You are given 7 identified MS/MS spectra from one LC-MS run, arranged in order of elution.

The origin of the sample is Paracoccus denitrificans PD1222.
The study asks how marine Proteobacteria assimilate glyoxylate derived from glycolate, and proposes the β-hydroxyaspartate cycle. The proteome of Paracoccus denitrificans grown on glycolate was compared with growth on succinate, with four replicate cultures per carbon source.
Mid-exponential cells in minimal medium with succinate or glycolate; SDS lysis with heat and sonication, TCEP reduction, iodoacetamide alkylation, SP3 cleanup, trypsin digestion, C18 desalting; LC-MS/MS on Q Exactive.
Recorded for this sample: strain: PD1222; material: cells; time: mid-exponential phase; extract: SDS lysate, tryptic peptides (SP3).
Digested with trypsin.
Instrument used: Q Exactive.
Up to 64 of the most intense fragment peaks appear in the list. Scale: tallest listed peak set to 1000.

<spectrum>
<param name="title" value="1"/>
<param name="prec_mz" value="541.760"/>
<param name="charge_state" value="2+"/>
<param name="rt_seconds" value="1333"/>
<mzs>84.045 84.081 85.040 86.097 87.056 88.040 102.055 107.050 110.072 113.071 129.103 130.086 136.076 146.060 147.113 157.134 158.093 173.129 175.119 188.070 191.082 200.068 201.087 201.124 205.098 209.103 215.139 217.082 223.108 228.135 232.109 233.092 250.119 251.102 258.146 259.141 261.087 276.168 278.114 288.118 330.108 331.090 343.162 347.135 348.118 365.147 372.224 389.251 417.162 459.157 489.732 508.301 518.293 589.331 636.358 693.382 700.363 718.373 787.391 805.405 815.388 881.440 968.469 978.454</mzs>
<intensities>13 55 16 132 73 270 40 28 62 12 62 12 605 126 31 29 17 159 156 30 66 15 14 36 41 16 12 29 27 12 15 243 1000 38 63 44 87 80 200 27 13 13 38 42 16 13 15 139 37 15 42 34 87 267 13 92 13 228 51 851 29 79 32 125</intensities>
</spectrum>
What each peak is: Imm-E-H2O = 84.045, Imm-L/I = 86.097, a1 = 87.056, Imm-E = 102.055, Imm-Y = 136.076, y1-NH3 = 158.093, y1 = 175.119, internal EA = 201.087, internal IT = 215.139, internal SE = 217.082, internal YS-CO = 223.108, internal YS-H2O = 233.092, a2 = 250.119, internal YS = 251.102, y2-NH3 = 259.141, b2-NH3 = 261.087, y2 = 276.168, b2 = 278.114, internal SEA = 288.118, b3-H2O = 347.135, b3-NH3 = 348.118, b3 = 365.147, y3-NH3 = 372.224, y3 = 389.251, internal SEAE = 417.162, y4 = 518.293, y5 = 589.331, y6-H2O = 700.363, y6 = 718.373, y7-H2O = 787.391, y7 = 805.405, y8 = 968.469
Putative IDs:
#1 NYSEAEITR | 99%
PTMs: none
Monoisotopic mass: 1081.5040 Da
Matched intensity: 74%
Backbone bonds with an ion: 8 of 8
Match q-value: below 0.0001
Protein's organism: Paracoccus denitrificans

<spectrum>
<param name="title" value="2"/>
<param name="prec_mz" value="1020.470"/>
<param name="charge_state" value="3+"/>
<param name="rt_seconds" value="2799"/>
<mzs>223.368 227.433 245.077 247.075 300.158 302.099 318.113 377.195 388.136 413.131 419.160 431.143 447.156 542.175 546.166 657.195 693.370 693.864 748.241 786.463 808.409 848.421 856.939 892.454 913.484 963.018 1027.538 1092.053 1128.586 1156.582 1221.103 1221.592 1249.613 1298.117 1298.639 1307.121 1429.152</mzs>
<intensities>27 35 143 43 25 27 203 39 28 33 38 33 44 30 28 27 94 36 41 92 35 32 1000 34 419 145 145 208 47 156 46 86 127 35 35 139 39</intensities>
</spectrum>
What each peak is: internal DE = 245.077, internal MD = 247.075, internal EDG = 302.099, b3 = 318.113, internal EEE = 388.136, a4 = 419.160, internal EDGE = 431.143, b4 = 447.156, y15++ = 693.370, b7 = 748.241, y17++ = 808.409, y18-NH3++ = 848.421, y18++ = 856.939, y19++ = 913.484, y20++ = 963.018, y21++ = 1027.538, y22++ = 1092.053, y13 = 1128.586, y23++ = 1156.582, y24++ = 1221.103, y25++ = 1249.613, y26-H2O++ = 1298.117, y26++ = 1307.121, y28++ = 1429.152
Putative IDs:
#1 AMDEDGEEEEVLPTETRPAANTAGAAGTAR | 90%
PTMs: none
Monoisotopic mass: 3058.3786 Da
Matched intensity: 86%
Backbone bonds with an ion: 14 of 29
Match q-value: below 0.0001
Protein's organism: Paracoccus denitrificans

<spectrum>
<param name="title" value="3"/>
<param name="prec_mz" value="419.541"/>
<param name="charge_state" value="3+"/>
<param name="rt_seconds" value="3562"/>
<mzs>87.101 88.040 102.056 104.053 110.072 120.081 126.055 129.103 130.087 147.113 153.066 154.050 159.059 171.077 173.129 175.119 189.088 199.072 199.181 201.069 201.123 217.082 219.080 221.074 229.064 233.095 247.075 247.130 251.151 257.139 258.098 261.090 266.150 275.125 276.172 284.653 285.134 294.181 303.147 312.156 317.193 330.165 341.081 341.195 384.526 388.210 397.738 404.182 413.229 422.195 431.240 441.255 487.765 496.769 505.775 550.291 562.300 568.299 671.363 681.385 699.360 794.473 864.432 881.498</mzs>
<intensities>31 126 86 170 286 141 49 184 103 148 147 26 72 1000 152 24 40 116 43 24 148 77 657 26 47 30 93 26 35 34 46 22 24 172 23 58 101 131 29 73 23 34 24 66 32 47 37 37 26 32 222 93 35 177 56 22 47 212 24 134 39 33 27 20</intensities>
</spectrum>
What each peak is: a1 = 88.040, Imm-E = 102.056, Imm-M = 104.053, Imm-H = 110.072, Imm-F = 120.081, y1-H2O = 129.103, y1-NH3 = 130.087, y1 = 147.113, internal SL-CO = 173.129, internal ES-CO = 189.088, internal ES-H2O = 199.072, internal SL = 201.123, internal ES = 217.082, a2 = 219.080, b2-H2O = 229.064, internal ME-CO = 233.095, b2 = 247.075, internal HH-CO = 247.130, internal IH = 251.151, internal HF-CO = 257.139, internal ME = 261.090, internal HH = 275.125, y2-H2O = 276.172, y4++ = 284.653, internal HF = 285.134, y2 = 294.181, internal ESL-H2O = 312.156, internal ESL = 330.165, y5++ = 341.195, internal IHH = 388.210, y6++ = 397.738, y3-H2O = 413.229, internal HHF = 422.195, y3 = 431.240, y7++ = 441.255, y8-H2O++ = 496.769, y8++ = 505.775, y4-H2O = 550.291, y4 = 568.299, y5 = 681.385, y6 = 794.473, y7 = 881.498
Putative IDs:
#1 DMESLIHHFK | 99%
PTMs: none
Monoisotopic mass: 1255.6019 Da
Matched intensity: 71%
Backbone bonds with an ion: 8 of 9
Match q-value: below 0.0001
Protein's organism: Paracoccus denitrificans

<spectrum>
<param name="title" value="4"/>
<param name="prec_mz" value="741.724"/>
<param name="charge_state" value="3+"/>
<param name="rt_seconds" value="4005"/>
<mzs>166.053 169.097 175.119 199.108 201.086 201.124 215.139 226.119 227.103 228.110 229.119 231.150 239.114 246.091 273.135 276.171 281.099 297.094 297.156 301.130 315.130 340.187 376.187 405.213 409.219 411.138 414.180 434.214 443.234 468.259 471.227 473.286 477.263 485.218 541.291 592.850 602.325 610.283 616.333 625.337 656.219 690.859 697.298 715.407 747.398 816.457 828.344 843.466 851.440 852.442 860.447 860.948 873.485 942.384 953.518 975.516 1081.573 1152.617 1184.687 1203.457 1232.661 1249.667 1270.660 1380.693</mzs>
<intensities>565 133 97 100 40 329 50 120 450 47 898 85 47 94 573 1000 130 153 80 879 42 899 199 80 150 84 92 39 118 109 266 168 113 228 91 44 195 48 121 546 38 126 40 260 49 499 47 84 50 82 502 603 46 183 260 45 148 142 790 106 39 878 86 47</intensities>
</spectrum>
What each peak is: y1 = 175.119, internal PE-CO = 199.108, internal EA = 201.086, a2 = 201.124, internal TI = 215.139, internal PAG = 226.119, internal PE = 227.103, b2 = 229.119, internal HT = 239.114, internal FK = 276.171, internal PEL = 340.187, b3 = 376.187, internal EFK = 405.213, internal PAGAH = 434.214, y8-H2O++ = 468.259, internal PELM = 471.227, y4 = 473.286, y8++ = 477.263, y10++ = 541.291, y5 = 602.325, y12-H2O++ = 616.333, y12++ = 625.337, y13++ = 690.859, y6 = 715.407, y14++ = 747.398, y7 = 816.457, b7 = 843.466, y16-H2O++ = 851.440, y16++ = 860.447, y16++ iso1 = 860.948, y8 = 953.518, y10 = 1081.573, y11 = 1152.617, y12 = 1249.667, b12 = 1270.660, y13 = 1380.693
Putative IDs:
#1 VEFKPELMPAGAHTIEAQVR | 99%
PTMs: none
Monoisotopic mass: 2222.1518 Da
Matched intensity: 66%
Backbone bonds with an ion: 14 of 19
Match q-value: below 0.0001
Protein's organism: Paracoccus denitrificans
Apparently also in the isolation window: APAGGMPDMGGMGGMM[Oxidation] (2+, m/z 742.28): y1 = 166.053, b2 = 169.097, y2 = 297.094, b4 = 297.156, y4 = 411.138, b6 = 485.218, y7 = 656.219, b8 = 697.298, b9 = 828.344, b11 = 942.384

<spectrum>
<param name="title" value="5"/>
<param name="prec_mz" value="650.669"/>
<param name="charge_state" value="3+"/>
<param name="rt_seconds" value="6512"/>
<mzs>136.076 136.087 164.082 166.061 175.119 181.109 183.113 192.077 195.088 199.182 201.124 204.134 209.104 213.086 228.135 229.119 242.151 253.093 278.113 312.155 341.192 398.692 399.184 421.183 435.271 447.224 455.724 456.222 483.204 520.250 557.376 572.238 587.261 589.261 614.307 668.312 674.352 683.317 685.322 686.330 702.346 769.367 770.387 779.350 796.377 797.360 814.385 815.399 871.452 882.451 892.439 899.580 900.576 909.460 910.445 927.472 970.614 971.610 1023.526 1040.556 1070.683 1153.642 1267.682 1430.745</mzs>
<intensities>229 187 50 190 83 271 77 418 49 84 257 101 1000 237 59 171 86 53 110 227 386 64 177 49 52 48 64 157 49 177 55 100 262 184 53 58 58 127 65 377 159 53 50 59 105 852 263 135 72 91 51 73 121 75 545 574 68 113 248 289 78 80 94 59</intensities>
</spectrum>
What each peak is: Imm-Y = 136.076, a2 = 181.109, internal HG = 195.088, y2 = 204.134, b2 = 209.104, internal PD = 213.086, internal NI = 228.135, internal LQ = 242.151, internal DH = 253.093, internal YN = 278.113, internal PDV = 312.155, y3 = 341.192, y7-H2O++ = 398.692, b7++ = 399.184, b4 = 421.183, b8++ = 455.724, y4 = 456.222, internal VMDH = 483.204, b5 = 520.250, y5 = 587.261, internal PDVYN = 589.261, y6-H2O = 668.312, b6 = 683.317, y6 = 686.330, internal PDVYNI = 702.346, a7 = 769.367, b7-H2O = 779.350, y7-H2O = 796.377, b7 = 797.360, y7 = 814.385, y15++ = 871.452, a8 = 882.451, b8-H2O = 892.439, y8-H2O = 909.460, b8 = 910.445, y8 = 927.472, b9 = 1023.526, y9 = 1040.556, y10 = 1153.642, y11 = 1267.682, y12 = 1430.745
Putative IDs:
#1 AHPDVYNILLQVMDHGK | 99%
PTMs: none
Monoisotopic mass: 1948.9829 Da
Matched intensity: 76%
Backbone bonds with an ion: 13 of 16
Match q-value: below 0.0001
Protein's organism: Paracoccus denitrificans

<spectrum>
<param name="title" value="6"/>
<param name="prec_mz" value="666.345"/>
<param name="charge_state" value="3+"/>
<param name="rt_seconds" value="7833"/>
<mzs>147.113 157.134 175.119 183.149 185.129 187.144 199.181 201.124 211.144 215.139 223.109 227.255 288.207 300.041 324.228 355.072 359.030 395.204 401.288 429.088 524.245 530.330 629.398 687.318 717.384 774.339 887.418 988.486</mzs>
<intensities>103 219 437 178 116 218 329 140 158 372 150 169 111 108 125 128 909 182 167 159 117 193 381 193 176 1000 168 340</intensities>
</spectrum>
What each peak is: y1 = 175.119, internal LPL = 324.228, y3 = 395.204, y4 = 524.245, y5 = 687.318, y6 = 774.339, y7 = 887.418, y8 = 988.486
Putative IDs:
#1 GDLPLIESLATLSYEGYR | 90%
PTMs: none
Monoisotopic mass: 1996.0153 Da
Matched intensity: 36%
Backbone bonds with an ion: 7 of 17
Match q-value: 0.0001
Protein's organism: Paracoccus denitrificans

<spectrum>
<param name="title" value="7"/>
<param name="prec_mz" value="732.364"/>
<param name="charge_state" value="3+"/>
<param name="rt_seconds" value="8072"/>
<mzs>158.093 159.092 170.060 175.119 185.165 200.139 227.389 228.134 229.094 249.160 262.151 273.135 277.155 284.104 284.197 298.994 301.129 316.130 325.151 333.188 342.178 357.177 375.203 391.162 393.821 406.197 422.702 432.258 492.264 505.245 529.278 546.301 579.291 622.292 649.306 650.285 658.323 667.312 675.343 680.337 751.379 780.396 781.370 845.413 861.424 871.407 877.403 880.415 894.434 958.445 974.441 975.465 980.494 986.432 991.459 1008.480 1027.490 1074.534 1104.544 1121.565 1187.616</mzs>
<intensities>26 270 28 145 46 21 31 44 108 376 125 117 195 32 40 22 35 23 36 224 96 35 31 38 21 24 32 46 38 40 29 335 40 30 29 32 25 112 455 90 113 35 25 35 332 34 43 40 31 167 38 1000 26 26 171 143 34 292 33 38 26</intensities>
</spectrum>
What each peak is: y1-NH3 = 158.093, Imm-W = 159.092, y1 = 175.119, internal LN-CO = 200.139, internal LN = 228.134, internal NN = 229.094, a2 = 249.160, y2 = 262.151, internal NW-CO = 273.135, b2 = 277.155, internal NW = 301.129, internal WE = 316.130, y3 = 333.188, internal LNN = 342.178, internal LEN = 357.177, internal NFL = 375.203, internal ENF = 391.162, b3 = 406.197, y7-NH3++ = 422.702, y4 = 432.258, y5-NH3 = 529.278, y5 = 546.301, b5-H2O = 649.306, b5-NH3 = 650.285, y6-NH3 = 658.323, b5 = 667.312, y6 = 675.343, b6 = 780.396, y7 = 861.424, b7-NH3 = 877.403, b7 = 894.434, y8-NH3 = 958.445, y8 = 975.465, b8-NH3 = 991.459, b8 = 1008.480, y9 = 1074.534, b9-NH3 = 1104.544, b9 = 1121.565, y10 = 1187.616
Putative IDs:
#1 YLENFLNNLVNWENVASR | 99%
PTMs: none
Monoisotopic mass: 2194.0807 Da
Matched intensity: 86%
Backbone bonds with an ion: 15 of 17
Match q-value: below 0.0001
Protein's organism: Paracoccus denitrificans
Apparently also in the isolation window: GLILTEQGELLFEATSSMVR (3+, m/z 732.05): b3 = 284.197, y5 = 579.291, y6 = 680.337, y7 = 751.379, y8 = 880.415, y9 = 1027.490